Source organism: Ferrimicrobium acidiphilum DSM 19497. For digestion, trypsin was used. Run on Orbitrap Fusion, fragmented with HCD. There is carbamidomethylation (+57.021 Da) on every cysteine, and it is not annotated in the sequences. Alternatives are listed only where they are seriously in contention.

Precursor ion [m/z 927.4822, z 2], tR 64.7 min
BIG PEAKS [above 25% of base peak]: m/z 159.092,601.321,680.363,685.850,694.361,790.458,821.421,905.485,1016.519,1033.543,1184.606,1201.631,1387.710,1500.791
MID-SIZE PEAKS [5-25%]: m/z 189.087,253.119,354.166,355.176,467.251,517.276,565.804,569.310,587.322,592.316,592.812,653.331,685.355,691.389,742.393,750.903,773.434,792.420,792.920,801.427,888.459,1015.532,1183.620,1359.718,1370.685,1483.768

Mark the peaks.
253.119  y2
354.166  y3
467.251  y4
653.331  y5
821.421  y7
691.389  b6
790.458  b7
905.485  b8
1033.543  b9
517.276  b9 2+
565.804  b10 2+
1201.631  b11
601.321  b11 2+
1387.710  b12
694.361  b12 2+
1500.791  b13
750.903  b13 2+
801.427  b14 2+
773.434  b7-NH3
888.459  b8-NH3
1015.532  b9-H2O
1016.519  b9-NH3
1183.620  b11-H2O
1184.606  b11-NH3
592.316  b11-H2O 2+
592.812  b11-NH3 2+
1370.685  b12-NH3
685.355  b12-H2O 2+
685.850  b12-NH3 2+
1483.768  b13-NH3
742.393  b13-NH3 2+
792.420  b14-H2O 2+
792.920  b14-NH3 2+
1359.718  a12
189.087  int(TS)
355.176  int(PAW)
569.310  int(PAWIT)
159.092  imm W

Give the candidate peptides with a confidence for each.
1. QALQHLVDQPAWITSF, 99%

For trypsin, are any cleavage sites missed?
Missed cleavages: none.

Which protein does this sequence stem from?
Periplasmic oligopeptide-binding protein (oppA, A0A0D8FXN5), residues 373 to 388.